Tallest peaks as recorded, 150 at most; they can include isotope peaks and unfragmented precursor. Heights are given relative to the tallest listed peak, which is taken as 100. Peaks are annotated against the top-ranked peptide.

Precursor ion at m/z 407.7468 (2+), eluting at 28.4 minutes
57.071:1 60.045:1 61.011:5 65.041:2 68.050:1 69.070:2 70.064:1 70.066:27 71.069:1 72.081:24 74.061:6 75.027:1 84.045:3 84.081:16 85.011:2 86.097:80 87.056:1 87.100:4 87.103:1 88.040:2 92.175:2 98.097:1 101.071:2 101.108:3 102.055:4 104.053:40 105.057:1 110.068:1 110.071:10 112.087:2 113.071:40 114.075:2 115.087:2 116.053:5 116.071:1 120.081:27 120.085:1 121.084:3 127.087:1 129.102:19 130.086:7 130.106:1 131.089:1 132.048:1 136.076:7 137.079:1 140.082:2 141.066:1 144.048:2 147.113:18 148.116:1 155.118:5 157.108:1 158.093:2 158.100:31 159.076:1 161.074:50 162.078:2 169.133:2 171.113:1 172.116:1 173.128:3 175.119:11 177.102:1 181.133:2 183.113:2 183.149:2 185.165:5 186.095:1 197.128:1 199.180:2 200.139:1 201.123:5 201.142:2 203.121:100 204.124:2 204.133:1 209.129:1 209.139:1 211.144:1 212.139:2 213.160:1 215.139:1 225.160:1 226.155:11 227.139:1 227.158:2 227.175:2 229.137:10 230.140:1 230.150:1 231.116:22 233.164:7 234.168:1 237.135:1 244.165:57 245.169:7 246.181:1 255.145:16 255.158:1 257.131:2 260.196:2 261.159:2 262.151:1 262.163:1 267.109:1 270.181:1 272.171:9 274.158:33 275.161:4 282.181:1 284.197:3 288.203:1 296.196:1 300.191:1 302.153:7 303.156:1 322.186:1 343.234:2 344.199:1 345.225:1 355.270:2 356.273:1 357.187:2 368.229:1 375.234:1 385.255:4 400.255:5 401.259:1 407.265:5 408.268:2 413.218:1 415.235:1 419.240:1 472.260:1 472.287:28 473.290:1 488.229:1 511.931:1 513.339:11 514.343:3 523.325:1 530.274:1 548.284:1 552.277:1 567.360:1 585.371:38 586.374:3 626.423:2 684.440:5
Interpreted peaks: 147.113 is y1 | 244.165 is y2 | 343.234 is y3 | 400.255 is y4 | 513.339 is y5 | 626.423 is y6 | 302.153 is b2 | 415.235 is b3 | 472.260 is b4 | 129.102 is y1-H2O | 130.086 is y1-NH3 | 226.155 is y2-H2O | 227.139 is y2-NH3 | 161.074 is a1 | 274.158 is a2 | 169.133 is internal VP-CO | 171.113 is internal IG | 197.128 is internal VP | 199.180 is internal II-CO | 227.175 is internal II | 270.181 is internal IGV | 284.197 is internal IIG | 70.066 is Imm-P | 72.081 is Imm-V | 84.081 is Imm-K-NH3 | 86.097 is Imm-L/I | 101.108 is Imm-K | 104.053 is Imm-M | 71.069 is Imm-P isotope | 87.100 is Imm-L/I isotope | 105.057 is Imm-M isotope | 130.106 is y1-H2O isotope | 131.089 is y1-NH3 isotope | 148.116 is y1 isotope | 162.078 is a1 isotope | 227.158 is y2-H2O isotope | 245.169 is y2 isotope | 275.161 is a2 isotope | 303.156 is b2 isotope | 401.259 is y4 isotope | 514.343 is y5 isotope
Top candidate: [Carbamidomethyl]-MIIGVPK (confidence 90%)
PTMs: carbamidomethylation on the N-terminus; Theoretical neutral mass: 813.4782 Da; Precursor mass error: +1.0 ppm; Matched intensity: 47%; Neutral mass: 813.479 Da; Order not fixed by the main ion series: none

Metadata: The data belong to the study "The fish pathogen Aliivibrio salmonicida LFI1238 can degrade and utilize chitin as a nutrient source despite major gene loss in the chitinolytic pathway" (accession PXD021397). The sample was sourced from Aliivibrio salmonicida LFI1238. Recorded for this sample: strain: LFI1238; medium: minimal medium with 1% beta-chitin as sole carbon source; time: mid-exponential phase. Cleaved with trypsin. Setup: Q Exactive, HCD.